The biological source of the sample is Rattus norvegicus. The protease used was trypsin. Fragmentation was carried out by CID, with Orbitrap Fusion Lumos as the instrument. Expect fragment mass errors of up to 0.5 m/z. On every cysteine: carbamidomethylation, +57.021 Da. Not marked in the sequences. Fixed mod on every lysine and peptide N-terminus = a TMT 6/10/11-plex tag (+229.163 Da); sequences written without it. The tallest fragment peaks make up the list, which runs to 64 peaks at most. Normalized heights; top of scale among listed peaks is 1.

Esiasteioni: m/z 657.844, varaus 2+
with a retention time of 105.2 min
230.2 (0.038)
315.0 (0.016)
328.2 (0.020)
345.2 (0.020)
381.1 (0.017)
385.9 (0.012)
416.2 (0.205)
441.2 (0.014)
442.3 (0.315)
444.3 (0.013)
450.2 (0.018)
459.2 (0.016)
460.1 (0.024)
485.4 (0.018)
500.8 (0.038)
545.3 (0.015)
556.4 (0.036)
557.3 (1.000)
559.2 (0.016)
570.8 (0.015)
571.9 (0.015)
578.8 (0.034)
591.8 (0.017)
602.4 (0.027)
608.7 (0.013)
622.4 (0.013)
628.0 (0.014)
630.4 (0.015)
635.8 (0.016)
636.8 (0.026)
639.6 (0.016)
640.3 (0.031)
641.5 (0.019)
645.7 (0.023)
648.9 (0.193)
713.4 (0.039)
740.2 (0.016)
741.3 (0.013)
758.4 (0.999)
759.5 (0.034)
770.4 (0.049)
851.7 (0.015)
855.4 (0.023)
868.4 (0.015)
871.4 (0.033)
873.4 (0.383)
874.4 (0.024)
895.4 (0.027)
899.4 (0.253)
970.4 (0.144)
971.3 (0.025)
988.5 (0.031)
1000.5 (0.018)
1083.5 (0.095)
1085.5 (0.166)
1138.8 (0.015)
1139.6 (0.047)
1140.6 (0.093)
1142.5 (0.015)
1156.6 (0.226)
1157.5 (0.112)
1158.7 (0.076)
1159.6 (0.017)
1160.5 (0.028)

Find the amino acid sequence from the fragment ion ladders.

Since the precursor at m/z 657.844 has charge 2+, its neutral mass is 1313.673 Da.

y ions read from the C-terminal end; the starting point is water plus a proton (19.018):
y 345.2: +326.2 = perhaps Y + Y
y 416.2: +71.0 = A
y 602.4: +186.2 = a gap consistent with W, or A + D, or E + G, or S + V
y 758.4: +156.0 = a gap consistent with R, or G + V
y 873.4: +115.0 = D
y 988.5: +115.1 = D
Spacing between the final y ion and MH+: 326.2 = P with the terminal +229.16

b series, reading in from the N-terminus, initial value a proton (1.007):
b2 442.3: +441.3 = a gap consistent with D + P, or L/I + V, after taking off the terminal +229.16
b3 557.3: +115.0 = D
b 713.4: +156.1 = a gap consistent with R, or G + V
b 770.4: +57.0 = G
b 899.4: +129.0 = E
b 970.4: +71.0 = A
b 1083.5: +113.1 = L/I
b 1140.6: +57.1 = G
From the final b ion to the full peptide (MH+, water subtracted): 156.1 = R

That gives PDD<156.1>GEALGR; these steps do not settle the rest. L = Leu or Ile.

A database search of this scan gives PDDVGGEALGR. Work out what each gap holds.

156.1: VG, 156.090 by calculation
Whole peptide: calculated 1313.678 Da, measured 1313.673.

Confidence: high
Interpreted peaks: 345.2 -> y3, 416.2 -> y4, 602.4 -> y6, 758.4 -> y8, 873.4 -> y9, 988.5 -> y10, 442.3 -> b2, 557.3 -> b3, 713.4 -> b5, 770.4 -> b6, 899.4 -> b7, 970.4 -> b8, 1083.5 -> b9, 1140.6 -> b10, 328.2 -> y3-NH3, 855.4 -> y9-H2O, 871.4 -> a7, 648.9 -> prec-H2O^2, 759.5 -> y8 isotope, 874.4 -> y9 isotope, 971.3 -> b8 isotope